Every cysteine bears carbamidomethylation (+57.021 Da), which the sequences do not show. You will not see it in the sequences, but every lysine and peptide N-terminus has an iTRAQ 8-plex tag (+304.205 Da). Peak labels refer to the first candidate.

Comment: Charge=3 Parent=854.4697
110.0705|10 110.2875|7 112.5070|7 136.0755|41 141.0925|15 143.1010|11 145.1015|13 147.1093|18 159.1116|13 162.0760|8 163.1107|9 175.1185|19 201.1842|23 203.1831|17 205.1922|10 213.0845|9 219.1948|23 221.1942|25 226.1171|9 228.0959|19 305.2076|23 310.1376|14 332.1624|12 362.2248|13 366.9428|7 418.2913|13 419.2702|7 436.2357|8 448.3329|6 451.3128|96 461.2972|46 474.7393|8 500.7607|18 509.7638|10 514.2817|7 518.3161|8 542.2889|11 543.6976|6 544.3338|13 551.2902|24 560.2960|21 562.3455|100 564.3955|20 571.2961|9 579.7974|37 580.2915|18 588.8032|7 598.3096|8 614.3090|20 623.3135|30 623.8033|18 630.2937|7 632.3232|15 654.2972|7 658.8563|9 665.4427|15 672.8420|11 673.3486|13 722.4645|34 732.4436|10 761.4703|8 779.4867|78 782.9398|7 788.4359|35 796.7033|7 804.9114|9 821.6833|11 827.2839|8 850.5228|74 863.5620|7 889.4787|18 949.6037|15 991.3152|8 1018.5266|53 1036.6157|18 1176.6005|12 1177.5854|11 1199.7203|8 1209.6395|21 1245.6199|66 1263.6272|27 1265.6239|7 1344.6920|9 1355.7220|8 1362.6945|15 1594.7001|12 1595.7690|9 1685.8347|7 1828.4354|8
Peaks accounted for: y1 +K = 451.3128, y2 +I = 564.3955, y3 +T = 665.4427, y4 +G = 722.4645, y5 +G = 779.4867, y6 +A = 850.5228, y7 +V = 949.6037, y8 +S = 1036.6157, b1 +G = 362.2248, b2 +V = 461.2972, b3 +T = 562.3455, b5 +PE = 788.4359, b6 +T = 889.4787, b7 +E = 1018.5266, b9 +TG = 1176.6005, b10 +S = 1263.6272, b11 +V = 1362.6945, y5-18 = 761.4703, b3-18 = 544.3338, b10-18 = 1245.6199, b11-18 = 1344.6920, immonium Y = 136.0755, tag ion = 305.2076, b9+i = 1177.5854
Top candidate: GVTPETETGSVYSVAGGTIK, 99%
Mods: only the fixed ones | Calculated monoisotopic mass: 2560.3846 Da | Precursor mass error: +1.1 ppm | Residues the ladder does not order: P4-E5, T8-G9

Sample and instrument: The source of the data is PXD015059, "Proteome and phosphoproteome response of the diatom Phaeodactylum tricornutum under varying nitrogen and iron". The origin of the sample is Phaeodactylum tricornutum. Conditions of this sample: material: cells; fraction: fraction 4. For these measurements the instrument was LTQ Orbitrap Velos.